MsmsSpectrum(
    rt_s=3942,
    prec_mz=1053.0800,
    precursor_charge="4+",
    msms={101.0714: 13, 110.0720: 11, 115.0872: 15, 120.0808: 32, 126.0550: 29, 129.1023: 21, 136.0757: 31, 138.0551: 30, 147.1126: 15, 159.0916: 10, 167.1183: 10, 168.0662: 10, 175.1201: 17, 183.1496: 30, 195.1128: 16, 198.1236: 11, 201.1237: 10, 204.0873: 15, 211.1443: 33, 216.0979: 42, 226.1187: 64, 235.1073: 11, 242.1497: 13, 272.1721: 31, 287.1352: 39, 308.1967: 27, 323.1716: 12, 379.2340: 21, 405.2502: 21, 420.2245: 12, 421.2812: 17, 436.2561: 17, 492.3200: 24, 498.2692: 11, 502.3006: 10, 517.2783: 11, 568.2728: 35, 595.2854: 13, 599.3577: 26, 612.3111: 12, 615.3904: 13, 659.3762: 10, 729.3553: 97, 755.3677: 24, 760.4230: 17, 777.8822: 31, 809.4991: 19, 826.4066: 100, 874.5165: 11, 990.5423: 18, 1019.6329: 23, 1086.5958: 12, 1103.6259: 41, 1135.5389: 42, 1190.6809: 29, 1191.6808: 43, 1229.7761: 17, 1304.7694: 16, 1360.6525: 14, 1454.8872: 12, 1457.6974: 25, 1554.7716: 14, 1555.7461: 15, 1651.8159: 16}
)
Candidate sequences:
- QLGGQQPPLALPPPPPLPLPLPLPQPPPPQPPADEQPEPR isolated at M+1 [90%]
Modifications: none; Molecular formula: C197H307N49O53; Bonds covered: 13 of 39; Protein: Choline kinase alpha (CHKA, P35790); Species: Homo sapiens; Measured neutral mass: 4208.291 Da (M+1 peak); Order taken from the database: Q1-L2, G3-Q6, P7-A10, P12-Q25, P29-Q30, P31-D34, E35-Q36, P37-E38
Fragment assignments: 101.0714: a1 | 175.1201: y1 | 242.1497: b2 | 272.1721: y2 | 308.1967: int(PPL) | 323.1716: int(QPP) | 379.2340: int(PPLA) | 405.2502: int(LPPP) | 420.2245: int(PQPP) | 421.2812: int(PLPL) | 436.2561: int(QPPL) | 492.3200: int(PPLAL) | 498.2692: y4 | 502.3006: int(PPPPL) | 517.2783: int(PQPPP) | 568.2728: y10(2+) | 595.2854: b6-17 | 599.3577: int(PPPPPL) | 612.3111: b6 | 615.3904: int(PPPLPL) | 729.3553: y13(2+) | 755.3677: y6 | 777.8822: y14(2+) | 826.4066: y15(2+) | 990.5423: b10 | 1086.5958: b11-17 | 1103.6259: b11 | 1135.5389: y10 | 1360.6525: y12 | 1457.6974: y13 | 1554.7716: y14 | 1651.8159: y15

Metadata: This sample is of Homo sapiens origin. Sample details: material: ejaculated spermatozoa. Proteolytic enzyme: trypsin. The technique used to fragment the peptides was HCD.